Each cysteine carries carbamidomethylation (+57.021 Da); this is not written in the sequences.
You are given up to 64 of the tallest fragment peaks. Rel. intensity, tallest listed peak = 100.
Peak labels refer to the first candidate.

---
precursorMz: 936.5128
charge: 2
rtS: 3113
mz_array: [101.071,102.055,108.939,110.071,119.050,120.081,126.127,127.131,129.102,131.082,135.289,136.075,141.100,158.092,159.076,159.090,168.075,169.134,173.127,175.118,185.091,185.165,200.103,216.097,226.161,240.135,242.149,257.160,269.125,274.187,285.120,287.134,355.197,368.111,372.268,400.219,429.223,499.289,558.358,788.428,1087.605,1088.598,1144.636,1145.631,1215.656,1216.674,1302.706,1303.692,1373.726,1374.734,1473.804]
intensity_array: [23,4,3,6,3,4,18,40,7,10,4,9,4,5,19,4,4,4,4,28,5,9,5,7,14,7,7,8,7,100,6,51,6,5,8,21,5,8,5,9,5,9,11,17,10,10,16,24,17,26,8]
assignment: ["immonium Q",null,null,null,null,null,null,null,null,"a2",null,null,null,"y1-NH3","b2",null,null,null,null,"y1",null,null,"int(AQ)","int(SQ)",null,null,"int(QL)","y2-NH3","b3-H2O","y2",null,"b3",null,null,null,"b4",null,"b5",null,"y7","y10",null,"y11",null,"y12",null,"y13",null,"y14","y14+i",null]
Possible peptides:
  SAQLVASAGSLVSQALDVR - 0.99
Modified residues: none
Molecular formula: C79H138N24O28
Error: -0.1 ppm
Bond coverage: 11 of 18
Source protein: Alanine--tRNA ligase (alaS, A0AA45L517)
Precursor neutral mass: 1871.011 Da
Residues the ladder does not order: S1-A2, S10-V12, S13-D17

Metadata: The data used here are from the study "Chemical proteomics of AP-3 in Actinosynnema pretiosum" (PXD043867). Sample: Actinosynnema pretiosum. Sample conditions: strain: ATCC 31280; material: mycelium cell lysate; genotype: wild type; extract: photoaffinity probe pull-down, streptavidin enrichment; tmt mix: dead-YNE control probe (126) and QG-YNE AP-3 probe (127). The protease used was trypsin. MS2 spectra: HCD, acquired on Orbitrap Fusion Lumos.